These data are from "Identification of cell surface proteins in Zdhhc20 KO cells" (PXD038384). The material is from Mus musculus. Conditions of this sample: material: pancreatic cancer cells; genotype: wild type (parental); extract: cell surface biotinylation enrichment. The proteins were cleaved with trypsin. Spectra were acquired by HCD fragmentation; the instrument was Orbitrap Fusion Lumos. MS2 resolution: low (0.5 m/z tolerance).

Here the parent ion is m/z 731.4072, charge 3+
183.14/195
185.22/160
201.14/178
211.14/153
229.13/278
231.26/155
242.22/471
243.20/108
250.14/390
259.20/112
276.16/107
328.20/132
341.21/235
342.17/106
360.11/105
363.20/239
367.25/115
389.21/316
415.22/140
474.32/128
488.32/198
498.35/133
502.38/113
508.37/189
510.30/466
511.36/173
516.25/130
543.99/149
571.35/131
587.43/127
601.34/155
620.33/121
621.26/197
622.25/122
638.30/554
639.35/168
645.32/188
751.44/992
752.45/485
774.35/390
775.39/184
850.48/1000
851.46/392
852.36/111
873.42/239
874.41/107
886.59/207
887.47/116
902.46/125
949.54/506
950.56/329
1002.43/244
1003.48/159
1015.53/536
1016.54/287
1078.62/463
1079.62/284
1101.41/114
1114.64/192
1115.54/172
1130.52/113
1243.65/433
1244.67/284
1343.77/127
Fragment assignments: 250.14: y2, 363.20: y3, 510.30: y4, 638.30: y5, 751.44: y6, 850.48: y7, 949.54: y8, 1078.62: y9, 242.22: b2, 886.59: b8, 1015.53: b9, 508.37: b9(2+), 1114.64: b10, 1243.65: b11, 620.33: y5-H2O, 621.26: y5-NH3, 511.36: y4+i, 752.45: y6+i, 851.46: y7+i, 887.47: b8+i, 950.56: y8+i, 1016.54: b9+i, 1079.62: y9+i, 1244.67: b11+i
Ranking:
1) IKPLGFTEEVEVVLQFICK (prob. 99%)
Modified residues: none
Precursor mass error: +1.6 ppm
Intensity explained: 59%
Bonds covered: 11 of 18
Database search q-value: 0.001